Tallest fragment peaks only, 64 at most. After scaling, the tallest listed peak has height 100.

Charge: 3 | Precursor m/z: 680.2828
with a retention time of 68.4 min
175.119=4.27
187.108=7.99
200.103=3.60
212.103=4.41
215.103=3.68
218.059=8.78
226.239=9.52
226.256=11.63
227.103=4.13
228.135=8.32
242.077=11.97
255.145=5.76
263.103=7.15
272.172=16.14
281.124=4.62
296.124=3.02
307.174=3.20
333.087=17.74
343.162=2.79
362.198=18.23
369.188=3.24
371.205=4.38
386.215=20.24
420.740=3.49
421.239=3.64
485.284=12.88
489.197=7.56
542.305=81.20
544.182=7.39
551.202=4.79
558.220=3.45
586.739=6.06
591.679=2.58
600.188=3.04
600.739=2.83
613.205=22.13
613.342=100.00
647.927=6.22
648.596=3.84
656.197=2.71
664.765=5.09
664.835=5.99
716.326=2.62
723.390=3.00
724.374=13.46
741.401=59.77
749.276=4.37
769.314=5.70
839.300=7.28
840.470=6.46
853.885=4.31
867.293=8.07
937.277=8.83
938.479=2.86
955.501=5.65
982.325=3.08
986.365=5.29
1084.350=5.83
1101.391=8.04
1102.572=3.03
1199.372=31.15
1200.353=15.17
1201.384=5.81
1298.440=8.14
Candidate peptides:
* GC[+57.0215]DPNS[+79.9663]PEFDVQAGVNPR (very strong)
Mods: carbamidomethylation on C2 and phosphorylation on S6
Chemical formula: C81H124N25O33PS
Cleavages seen: 14 of 17
Residues whose order the peaks leave open: G1-C2, P4-N5, P7-E8
Explained peaks:
175.119=4.27 y1
187.108=7.99 int. DV-CO
200.103=3.60 int. QA
212.103=4.41 int. PN
215.103=3.68 int. DV
218.059=8.78 b2
226.239=9.52 ?
226.256=11.63 ?
227.103=4.13 int. PE
228.135=8.32 int. VQ
242.077=11.97 ?
255.145=5.76 y2-NH3
263.103=7.15 int. FD
272.172=16.14 y2
281.124=4.62 ?
296.124=3.02 ?
307.174=3.20 y6(2+)
333.087=17.74 b3
343.162=2.79 int. DVQ
362.198=18.23 ?
369.188=3.24 y3-NH3
371.205=4.38 y7(2+)
386.215=20.24 y3
420.740=3.49 y8(2+)
421.239=3.64 y8(2+) 13C
485.284=12.88 y4
489.197=7.56 int. PEFD
542.305=81.20 y5
544.182=7.39 b5
551.202=4.79 ?
558.220=3.45 ?
586.739=6.06 ?
591.679=2.58 ?
600.188=3.04 ?
600.739=2.83 ?
613.205=22.13 b6-H3PO4
613.342=100.00 y6
647.927=6.22 ?
648.596=3.84 ?
656.197=2.71 ?
664.765=5.09 ?
664.835=5.99 y12(2+)
716.326=2.62 int. PEFDVQ
723.390=3.00 ?
724.374=13.46 y7-NH3
741.401=59.77 y7
749.276=4.37 ?
769.314=5.70 ?
839.300=7.28 b8-H3PO4
840.470=6.46 y8
853.885=4.31 y15(2+)
867.293=8.07 ?
937.277=8.83 b8
938.479=2.86 y9-NH3
955.501=5.65 y9
982.325=3.08 ?
986.365=5.29 b9-H3PO4
1084.350=5.83 b9
1101.391=8.04 b10-H3PO4
1102.572=3.03 y10
1199.372=31.15 b10
1200.353=15.17 ?
1201.384=5.81 ?
1298.440=8.14 b11

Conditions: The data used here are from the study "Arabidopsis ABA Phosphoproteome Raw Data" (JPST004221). Material from Arabidopsis thaliana was analysed. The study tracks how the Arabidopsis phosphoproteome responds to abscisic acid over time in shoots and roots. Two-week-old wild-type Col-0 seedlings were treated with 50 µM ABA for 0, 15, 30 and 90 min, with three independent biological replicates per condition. The sample: strain: Col-0; genotype: wild type; material: root; treatment: abscisic acid (ABA); dose: 50 µM; time: 0 min; extract: phosphopeptide enrichment (HAMMOC). Digest: trypsin. Instrument used: Q Exactive. Fragmentation used: HCD.